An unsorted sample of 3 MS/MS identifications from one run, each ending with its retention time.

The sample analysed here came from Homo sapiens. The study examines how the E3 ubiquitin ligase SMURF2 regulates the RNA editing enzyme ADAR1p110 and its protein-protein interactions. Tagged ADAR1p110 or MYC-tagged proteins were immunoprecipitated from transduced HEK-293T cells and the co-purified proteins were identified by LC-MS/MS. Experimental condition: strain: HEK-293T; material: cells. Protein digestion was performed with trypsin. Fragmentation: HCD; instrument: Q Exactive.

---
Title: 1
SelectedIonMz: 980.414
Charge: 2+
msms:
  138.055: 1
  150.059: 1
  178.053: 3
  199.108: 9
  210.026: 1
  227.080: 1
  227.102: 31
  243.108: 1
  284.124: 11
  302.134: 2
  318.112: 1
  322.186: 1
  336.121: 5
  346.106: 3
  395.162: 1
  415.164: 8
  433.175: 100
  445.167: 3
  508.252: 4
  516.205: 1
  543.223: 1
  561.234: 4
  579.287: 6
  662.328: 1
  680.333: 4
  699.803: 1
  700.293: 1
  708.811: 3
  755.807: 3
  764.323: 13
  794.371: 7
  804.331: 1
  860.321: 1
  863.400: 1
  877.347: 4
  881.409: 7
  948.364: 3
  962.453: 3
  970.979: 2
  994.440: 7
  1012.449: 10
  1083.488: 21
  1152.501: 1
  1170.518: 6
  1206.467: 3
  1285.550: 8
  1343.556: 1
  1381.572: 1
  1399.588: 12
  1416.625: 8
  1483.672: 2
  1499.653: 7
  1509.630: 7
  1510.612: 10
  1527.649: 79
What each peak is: 433.18 [y4], 1527.65 [b15], 227.10 [internal-PE], 1083.49 [b11], 764.32 [b15 2+], 1399.59 [b14], 284.12 [internal-PEG], 1012.45 [b10], 1510.61 [b15-NH3], 199.11 [internal-PE-CO], 1285.55 [b13], 415.16 [y4-H2O], 994.44 [b10-H2O], 1509.63 [b15-H2O], 881.41 [b9], 794.37 [b8], 1499.65 [a15], 1170.52 [b12], 579.29 [b6], 336.12 [y3], 680.33 [b7], 561.23 [y5], 508.25 [b5], 877.35 [y8], 755.81 [b15-NH3 2+], 445.17 [internal-SDNQ], 948.36 [y9], 302.13 [internal-EAT], 243.11 [internal-NQ], 863.40 [b9-H2O], 318.11 [y3-H2O], 322.19 [b3], 150.06 [y1], 543.22 [y5-H2O], 700.29 [b14 2+], 860.32 [y8-NH3], 1152.50 [b12-H2O], 662.33 [b7-H2O], 1381.57 [b14-H2O], 804.33 [b16-NH3 2+]
Peptide call: ALHGEATNSMASDNQPEGM (confidence 99%)
Retention time: 35.3 min

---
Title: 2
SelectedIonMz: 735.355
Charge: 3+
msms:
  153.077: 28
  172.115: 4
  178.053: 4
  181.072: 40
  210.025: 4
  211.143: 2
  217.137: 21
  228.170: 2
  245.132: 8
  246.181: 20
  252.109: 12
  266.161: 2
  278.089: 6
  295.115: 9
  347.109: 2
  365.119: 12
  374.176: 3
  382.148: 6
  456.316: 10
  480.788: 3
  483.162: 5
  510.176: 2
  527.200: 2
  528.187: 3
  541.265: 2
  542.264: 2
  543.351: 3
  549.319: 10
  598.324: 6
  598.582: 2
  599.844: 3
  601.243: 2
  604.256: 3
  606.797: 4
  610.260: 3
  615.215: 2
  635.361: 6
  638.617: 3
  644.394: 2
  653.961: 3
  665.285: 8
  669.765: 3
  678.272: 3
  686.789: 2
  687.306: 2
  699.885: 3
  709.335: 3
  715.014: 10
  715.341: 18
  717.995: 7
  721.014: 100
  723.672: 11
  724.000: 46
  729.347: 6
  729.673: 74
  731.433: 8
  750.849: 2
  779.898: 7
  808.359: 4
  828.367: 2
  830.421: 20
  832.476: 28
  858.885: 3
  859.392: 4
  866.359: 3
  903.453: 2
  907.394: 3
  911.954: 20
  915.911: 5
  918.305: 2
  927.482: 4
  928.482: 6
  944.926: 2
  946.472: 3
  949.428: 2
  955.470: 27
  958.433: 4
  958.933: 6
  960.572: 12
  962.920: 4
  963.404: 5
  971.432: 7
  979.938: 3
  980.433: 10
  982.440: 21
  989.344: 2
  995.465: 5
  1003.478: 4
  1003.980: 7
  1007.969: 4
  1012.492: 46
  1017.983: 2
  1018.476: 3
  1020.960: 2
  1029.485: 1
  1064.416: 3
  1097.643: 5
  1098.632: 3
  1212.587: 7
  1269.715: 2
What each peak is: 729.67 [prec-NH3 3+], 1012.49 [y18 2+], 181.07 [b1], 832.48 [y8], 153.08 [a1], 955.47 [y17 2+], 830.42 [y15 2+], 246.18 [y2], 911.95 [y16 2+], 960.57 [y9], 365.12 [b3-NH3], 456.32 [y4], 549.32 [y10 2+], 295.12 [b2], 731.43 [y7], 1003.98 [y18-NH3 2+], 779.90 [y14 2+], 971.43 [b17-NH3 2+], 382.15 [b3], 635.36 [y12 2+], 278.09 [b2-NH3], 729.35 [prec-H2O 3+], 1003.48 [y18-H2O 2+], 599.84 [y11 2+], 480.79 [y9 2+], 543.35 [y5], 678.27 [b11-NH3 2+], 528.19 [b4-NH3], 979.94 [b17 2+], 699.89 [y13 2+], 866.36 [b15-NH3 2+], 946.47 [y17-H2O 2+], 1020.96 [b18-NH3 2+], 686.79 [b11 2+], 266.16 [internal-HK], 644.39 [y6], 527.20 [b4-H2O], 211.14 [internal-PI], 918.31 [b7-NH3], 1269.72 [y12], 228.17 [y2-H2O], 989.34 [b8-NH3]
Peptide call: [Carbamyl]-HNSYTC[Carbamidomethyl]EATHKTSTSPIVK (confidence 85%)
Retention time: 28.4 min

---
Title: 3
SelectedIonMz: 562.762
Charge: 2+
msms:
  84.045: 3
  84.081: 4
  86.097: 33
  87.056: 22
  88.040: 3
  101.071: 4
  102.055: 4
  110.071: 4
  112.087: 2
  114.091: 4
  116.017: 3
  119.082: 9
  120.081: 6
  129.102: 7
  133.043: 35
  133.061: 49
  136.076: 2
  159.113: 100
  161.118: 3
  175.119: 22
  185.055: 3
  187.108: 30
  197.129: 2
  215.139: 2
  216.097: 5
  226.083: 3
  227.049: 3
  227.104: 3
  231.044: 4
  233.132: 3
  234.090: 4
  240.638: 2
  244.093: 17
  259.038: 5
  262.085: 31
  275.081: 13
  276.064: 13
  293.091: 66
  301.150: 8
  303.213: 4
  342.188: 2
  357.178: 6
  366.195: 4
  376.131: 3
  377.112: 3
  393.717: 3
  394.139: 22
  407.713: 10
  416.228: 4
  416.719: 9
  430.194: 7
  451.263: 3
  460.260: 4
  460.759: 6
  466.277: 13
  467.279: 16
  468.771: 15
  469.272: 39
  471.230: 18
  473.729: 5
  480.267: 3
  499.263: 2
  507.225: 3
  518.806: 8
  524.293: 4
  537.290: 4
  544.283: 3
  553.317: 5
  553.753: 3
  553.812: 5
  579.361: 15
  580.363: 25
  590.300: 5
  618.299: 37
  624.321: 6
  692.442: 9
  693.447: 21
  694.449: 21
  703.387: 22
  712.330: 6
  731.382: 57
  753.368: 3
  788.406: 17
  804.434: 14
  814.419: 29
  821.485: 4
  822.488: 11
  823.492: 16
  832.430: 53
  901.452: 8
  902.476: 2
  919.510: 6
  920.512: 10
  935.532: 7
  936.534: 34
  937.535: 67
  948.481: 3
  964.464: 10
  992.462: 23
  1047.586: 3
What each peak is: 293.09 [y2], 731.38 [b6], 832.43 [b7], 133.06 [y1], 618.30 [b5], 133.04 [C(cam) immonium], 86.10 [L/I immonium], 814.42 [b7-H2O], 992.46 [b8], 394.14 [y3], 87.06 [N immonium], 703.39 [a6], 471.23 [b4], 804.43 [a7], 276.06 [y2-NH3], 275.08 [y2-H2O], 407.71 [b7-H2O 2+], 964.46 [a8], 416.72 [b7 2+], 120.08 [F immonium], 590.30 [a5], 102.06 [E immonium], 366.20 [b6 2+], 84.05 [E-H2O immonium], 553.75 [prec-H2O 2+], 377.11 [y3-NH3], 376.13 [y3-H2O], 507.23 [y4], 342.19 [b3], 112.09 [R-NH3 immonium]
Peptide call: RNAEFLTC[Carbamidomethyl]N (confidence 99%)
Retention time: 36.1 min